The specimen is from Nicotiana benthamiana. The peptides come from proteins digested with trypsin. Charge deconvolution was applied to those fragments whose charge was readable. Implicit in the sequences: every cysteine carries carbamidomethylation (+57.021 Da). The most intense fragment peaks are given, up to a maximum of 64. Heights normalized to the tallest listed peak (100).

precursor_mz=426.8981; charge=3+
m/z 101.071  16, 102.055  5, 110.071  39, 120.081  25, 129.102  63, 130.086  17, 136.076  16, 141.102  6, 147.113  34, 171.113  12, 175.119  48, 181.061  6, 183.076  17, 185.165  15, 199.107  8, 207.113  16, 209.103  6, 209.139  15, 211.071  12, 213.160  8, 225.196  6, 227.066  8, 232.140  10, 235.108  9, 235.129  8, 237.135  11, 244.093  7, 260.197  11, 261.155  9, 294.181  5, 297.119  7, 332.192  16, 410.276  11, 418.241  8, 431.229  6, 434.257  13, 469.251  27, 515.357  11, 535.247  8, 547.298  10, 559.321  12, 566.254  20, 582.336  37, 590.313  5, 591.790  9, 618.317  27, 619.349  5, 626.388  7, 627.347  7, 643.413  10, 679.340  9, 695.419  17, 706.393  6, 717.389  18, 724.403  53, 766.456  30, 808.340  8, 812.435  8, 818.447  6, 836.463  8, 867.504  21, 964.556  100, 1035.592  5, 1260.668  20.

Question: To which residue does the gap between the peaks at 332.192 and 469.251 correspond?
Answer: They sit 137.059 apart, and that matches histidine (H) (residue mass 137.059).

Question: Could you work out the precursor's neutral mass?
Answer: It comes to 1277.672 Da, via (m/z − 1.00728) × 3.

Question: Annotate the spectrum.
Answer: 101.071 is a1 | 110.071 is imm(H) | 129.102 is y1-H2O | 130.086 is y1-NH3 | 147.113 is y1 | 171.113 is PT-CO internal | 199.107 is PT internal | 209.103 is HA internal | 227.066 is b2-NH3 | 235.129 is y4++ | 244.093 is b2 | 261.155 is y2 | 297.119 is b3-H2O | 332.192 is y3 | 434.257 is y8++ | 469.251 is y4 | 566.254 is b6-H2O | 582.336 is y5 | 679.340 is b7-H2O | 695.419 is y6 | 766.456 is y7 | 867.504 is y8 | 964.556 is y9 | 1035.592 is y10

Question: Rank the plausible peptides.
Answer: QDAPTAILHANK [99%]

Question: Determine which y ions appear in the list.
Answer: y1, y2, y3, y4, y5, y6, y7, y8, y9 and y10.

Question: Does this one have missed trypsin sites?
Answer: Zero missed sites.